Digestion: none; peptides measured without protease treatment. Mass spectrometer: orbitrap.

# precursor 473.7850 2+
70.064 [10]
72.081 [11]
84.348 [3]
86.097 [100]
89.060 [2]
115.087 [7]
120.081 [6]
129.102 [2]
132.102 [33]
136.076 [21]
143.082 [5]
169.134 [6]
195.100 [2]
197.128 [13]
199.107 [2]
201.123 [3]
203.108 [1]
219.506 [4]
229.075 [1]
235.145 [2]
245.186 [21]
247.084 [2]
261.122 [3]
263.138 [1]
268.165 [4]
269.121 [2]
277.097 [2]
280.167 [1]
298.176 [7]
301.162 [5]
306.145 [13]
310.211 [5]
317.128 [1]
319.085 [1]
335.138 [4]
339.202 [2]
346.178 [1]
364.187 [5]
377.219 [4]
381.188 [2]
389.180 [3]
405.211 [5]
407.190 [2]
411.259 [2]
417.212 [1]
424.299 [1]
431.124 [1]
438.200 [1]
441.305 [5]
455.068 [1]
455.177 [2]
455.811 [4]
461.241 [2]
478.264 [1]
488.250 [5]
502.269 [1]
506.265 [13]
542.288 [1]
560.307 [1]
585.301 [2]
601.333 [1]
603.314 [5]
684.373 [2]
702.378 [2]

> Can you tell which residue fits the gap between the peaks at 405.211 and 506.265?
The peaks are 101.054 apart, matching threonine (T) with residue mass 101.048.

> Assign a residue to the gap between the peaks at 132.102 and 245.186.
Here the gap is 113.084, a match for leucine or isoleucine (L/I) with its residue mass of 113.084.

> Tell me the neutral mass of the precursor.
Result 945.555 Da; calc: (m/z − 1.00728) × 2.

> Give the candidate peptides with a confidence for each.
AAYVTPVLL (almost certain, 99%)

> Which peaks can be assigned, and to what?
86.097 -> L/I immonium; 132.102 -> y1; 136.076 -> Y immonium; 245.186 -> y2; 197.128 -> internal PV; 506.265 -> b5; 306.145 -> b3; 72.081 -> V immonium; 70.064 -> P immonium; 115.087 -> a2; 298.176 -> internal VTP; 169.134 -> internal PV-CO; 405.211 -> b4; 488.250 -> b5-H2O; 603.314 -> b6; 310.211 -> internal PVL; 441.305 -> y4; 143.082 -> b2; 364.187 -> internal YVT; 377.219 -> a4; 201.123 -> internal VT; 585.301 -> b6-H2O; 702.378 -> b7; 235.145 -> internal YV-CO; 461.241 -> internal YVTP; 199.107 -> internal TP; 411.259 -> internal TPVL; 684.373 -> b7-H2O; 346.178 -> internal YVT-H2O; 263.138 -> internal YV; 280.167 -> internal VTP-H2O; 478.264 -> a5

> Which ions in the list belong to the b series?
b2, b3, b4, b5, b6 and b7.